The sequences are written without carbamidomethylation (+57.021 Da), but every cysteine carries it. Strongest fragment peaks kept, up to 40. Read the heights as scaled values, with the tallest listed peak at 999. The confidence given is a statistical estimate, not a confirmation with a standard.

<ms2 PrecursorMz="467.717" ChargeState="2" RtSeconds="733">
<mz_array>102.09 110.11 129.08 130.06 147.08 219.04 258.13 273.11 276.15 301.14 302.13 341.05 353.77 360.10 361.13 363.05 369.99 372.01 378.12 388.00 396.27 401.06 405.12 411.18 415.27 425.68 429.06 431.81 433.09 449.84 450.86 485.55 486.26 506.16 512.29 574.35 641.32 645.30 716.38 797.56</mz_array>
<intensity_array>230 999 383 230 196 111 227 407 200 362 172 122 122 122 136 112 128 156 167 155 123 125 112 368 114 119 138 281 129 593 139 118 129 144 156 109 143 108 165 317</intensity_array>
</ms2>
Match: HYQTEEK
Certainty: 0.99
Elemental formula: C40H59N11O15; Explained intensity: 39%; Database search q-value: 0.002; From protein: General transcription factor IIF subunit 2 (Gtf2f2, Q8R0A0); Species: Mus musculus; Neutral mass: 933.419 Da; Order not shown by the fragments: none
Ion assignments: y1-H2O at 129.08, y1 at 147.08, y2-H2O at 258.13, a2 at 273.11, y2 at 276.15, b2 at 301.14, a3 at 401.06, y3 at 405.12, b3-H2O at 411.18, b3 at 429.06, y4 at 506.16, b4-H2O at 512.29, b5-H2O at 641.32, y6 at 797.56

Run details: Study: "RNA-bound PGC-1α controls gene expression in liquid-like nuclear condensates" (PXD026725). The sample was obtained from Mus musculus. The protein sample was treated with trypsin for digestion. The fragment scans are low resolution (about ±0.5 m/z).